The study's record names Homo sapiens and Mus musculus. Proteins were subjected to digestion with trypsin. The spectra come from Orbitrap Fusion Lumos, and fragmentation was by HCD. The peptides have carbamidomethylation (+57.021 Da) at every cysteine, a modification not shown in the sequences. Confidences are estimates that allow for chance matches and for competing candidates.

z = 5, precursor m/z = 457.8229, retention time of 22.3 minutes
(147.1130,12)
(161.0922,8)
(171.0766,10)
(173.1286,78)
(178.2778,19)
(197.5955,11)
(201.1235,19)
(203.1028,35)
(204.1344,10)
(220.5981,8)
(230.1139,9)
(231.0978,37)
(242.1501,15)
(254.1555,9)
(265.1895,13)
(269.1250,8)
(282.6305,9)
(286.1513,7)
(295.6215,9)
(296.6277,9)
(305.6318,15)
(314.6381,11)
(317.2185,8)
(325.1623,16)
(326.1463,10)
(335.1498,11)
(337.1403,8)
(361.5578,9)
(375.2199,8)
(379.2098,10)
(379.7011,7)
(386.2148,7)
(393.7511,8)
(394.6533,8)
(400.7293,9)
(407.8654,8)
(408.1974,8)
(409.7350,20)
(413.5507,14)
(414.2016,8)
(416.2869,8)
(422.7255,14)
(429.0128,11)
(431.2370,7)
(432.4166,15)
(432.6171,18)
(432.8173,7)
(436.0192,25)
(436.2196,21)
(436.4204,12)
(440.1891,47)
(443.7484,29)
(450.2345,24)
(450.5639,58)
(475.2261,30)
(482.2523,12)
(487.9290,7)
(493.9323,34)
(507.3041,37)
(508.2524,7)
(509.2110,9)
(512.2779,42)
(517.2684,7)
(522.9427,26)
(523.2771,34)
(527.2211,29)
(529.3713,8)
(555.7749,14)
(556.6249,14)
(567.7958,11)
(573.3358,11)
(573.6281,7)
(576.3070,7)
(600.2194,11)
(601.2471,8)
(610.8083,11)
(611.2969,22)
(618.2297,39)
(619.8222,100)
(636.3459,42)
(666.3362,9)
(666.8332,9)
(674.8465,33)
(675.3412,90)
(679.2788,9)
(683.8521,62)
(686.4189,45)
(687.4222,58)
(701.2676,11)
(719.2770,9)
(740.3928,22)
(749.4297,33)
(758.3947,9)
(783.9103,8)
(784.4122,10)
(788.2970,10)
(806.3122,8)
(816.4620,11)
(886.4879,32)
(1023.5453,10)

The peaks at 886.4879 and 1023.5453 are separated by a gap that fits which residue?
For a gap of 137.0574, the match is histidine (H), with residue mass 137.0589.

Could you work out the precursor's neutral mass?
The neutral mass is 2284.078 Da, from (m/z − 1.00728) × 5.

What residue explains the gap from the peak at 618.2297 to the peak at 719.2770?
The spacing comes out at 101.0473. That corresponds to threonine (T), residue mass 101.0477.

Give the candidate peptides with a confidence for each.
- ERGDCTSLQSQHHLEGFRK - 0.99

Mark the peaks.
147.1130 -> y(1), 173.1286 -> SL-CO internal, 201.1235 -> SL internal, 220.5981 -> b(4)-H2O++, 242.1501 -> LQ internal, 254.1555 -> y(4)++, 269.1250 -> b(2)-NH3, 286.1513 -> b(2), 325.1623 -> b(3)-H2O, 326.1463 -> b(3)-NH3, 375.2199 -> y(6)++, 394.6533 -> b(7)-H2O++, 413.5507 -> y(10)+++, 440.1891 -> b(4)-H2O, 443.7484 -> y(7)++, 493.9323 -> y(12)+++, 507.3041 -> y(4), 512.2779 -> y(8)++, 522.9427 -> y(13)+++, 523.2771 -> y(13)+++ iso1, 556.6249 -> y(14)+++, 567.7958 -> y(9)-NH3++, 576.3070 -> y(9)++, 600.2194 -> b(5)-H2O, 618.2297 -> b(5), 619.8222 -> y(10)++, 636.3459 -> y(5), 674.8465 -> y(11)-H2O++, 675.3412 -> y(11)-NH3++, 683.8521 -> y(11)++, 701.2676 -> b(6)-H2O, 719.2770 -> b(6), 740.3928 -> y(12)++, 749.4297 -> y(6), 783.9103 -> y(13)++, 784.4122 -> y(13)++ iso1, 788.2970 -> b(7)-H2O, 806.3122 -> b(7), 886.4879 -> y(7), 1023.5453 -> y(8)

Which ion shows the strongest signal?
The peak at m/z 619.8222 is y(10)++: the last 10 residues (SQHHLEGFRK), charge 2+.

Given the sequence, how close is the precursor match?
The theoretical value, m/z 457.8226, yields a relative error of +0.6 ppm.

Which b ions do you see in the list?
b2, b5, b6 and b7.

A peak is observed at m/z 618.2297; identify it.
The signal at m/z 618.2297 corresponds to b(5), namely the first 5 residues (ERGDC), charge 1+.